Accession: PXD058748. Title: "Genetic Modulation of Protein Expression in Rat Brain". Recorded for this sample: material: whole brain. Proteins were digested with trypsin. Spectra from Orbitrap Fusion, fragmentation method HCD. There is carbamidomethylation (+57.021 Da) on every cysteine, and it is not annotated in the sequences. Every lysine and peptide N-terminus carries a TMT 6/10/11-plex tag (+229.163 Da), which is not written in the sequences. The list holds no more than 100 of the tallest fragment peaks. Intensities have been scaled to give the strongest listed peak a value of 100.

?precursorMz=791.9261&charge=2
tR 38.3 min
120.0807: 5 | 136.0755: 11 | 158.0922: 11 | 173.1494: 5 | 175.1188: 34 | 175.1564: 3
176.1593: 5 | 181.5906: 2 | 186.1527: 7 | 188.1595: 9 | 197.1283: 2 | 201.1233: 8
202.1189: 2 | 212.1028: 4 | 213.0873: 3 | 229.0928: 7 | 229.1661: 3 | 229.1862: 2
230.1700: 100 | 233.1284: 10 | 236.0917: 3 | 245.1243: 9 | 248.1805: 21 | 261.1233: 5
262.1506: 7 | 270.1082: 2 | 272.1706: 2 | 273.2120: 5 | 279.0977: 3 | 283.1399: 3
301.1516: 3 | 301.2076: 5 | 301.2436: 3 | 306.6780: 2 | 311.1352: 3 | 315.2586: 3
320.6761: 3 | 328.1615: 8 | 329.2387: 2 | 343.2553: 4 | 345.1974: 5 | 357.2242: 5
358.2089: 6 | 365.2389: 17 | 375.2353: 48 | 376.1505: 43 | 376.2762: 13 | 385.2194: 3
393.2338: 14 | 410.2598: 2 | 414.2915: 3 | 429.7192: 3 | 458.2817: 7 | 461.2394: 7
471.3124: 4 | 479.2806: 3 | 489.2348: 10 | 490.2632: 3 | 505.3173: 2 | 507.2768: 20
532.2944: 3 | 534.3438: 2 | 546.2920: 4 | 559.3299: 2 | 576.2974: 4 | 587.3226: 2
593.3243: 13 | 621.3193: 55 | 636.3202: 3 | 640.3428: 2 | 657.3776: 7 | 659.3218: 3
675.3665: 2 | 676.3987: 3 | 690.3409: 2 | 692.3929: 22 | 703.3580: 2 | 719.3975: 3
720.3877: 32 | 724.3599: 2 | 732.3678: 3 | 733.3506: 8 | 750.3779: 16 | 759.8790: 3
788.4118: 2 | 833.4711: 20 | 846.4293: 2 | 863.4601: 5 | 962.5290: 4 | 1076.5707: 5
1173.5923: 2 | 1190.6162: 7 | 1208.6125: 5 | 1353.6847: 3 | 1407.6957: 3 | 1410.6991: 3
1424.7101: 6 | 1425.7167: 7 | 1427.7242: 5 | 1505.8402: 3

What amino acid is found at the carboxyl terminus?
Arginine (R).

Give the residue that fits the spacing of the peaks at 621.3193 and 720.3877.
The distance between the peaks is 99.0684, which fits the residue mass of valine (V), 99.0684.

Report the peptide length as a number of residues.
11 residues in total.

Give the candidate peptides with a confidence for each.
YNNVLPYDISR 0.99

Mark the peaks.
230.17	intact tag
621.32	b3+
375.24	y3+
376.15	int. PYD
175.12	y1+
720.39	b4+
692.39	a4+
833.47	b5+
507.28	b2+
365.24	a1+
750.38	y6+
393.23	b1+
593.32	a3+
158.09	y1-NH3+
136.08	Imm-Y
233.13	int. PY-CO
489.23	int. LPYD
245.12	y2-NH3+
733.35	y6-NH3+
328.16	int. NNV
201.12	int. IS
262.15	y2+
1190.62	y10+
229.09	int. NN
358.21	y3-NH3+
863.46	y7+
261.12	int. PY
357.22	y3-H2O+
1076.57	y9+
1208.61	b8+
962.53	y8+
479.28	a2+
490.26	y4+
279.10	int. YD
732.37	y6-H2O+
1173.59	y10-NH3+
846.43	y7-NH3+
703.36	b4-NH3+

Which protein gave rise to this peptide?
protein-tyrosine-phosphatase (Ptprj, A0A0G2JXZ9), residues 1087 to 1097 (not unique: other genes encoding it, 1).

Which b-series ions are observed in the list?
b1, b2, b3, b4, b5 and b8.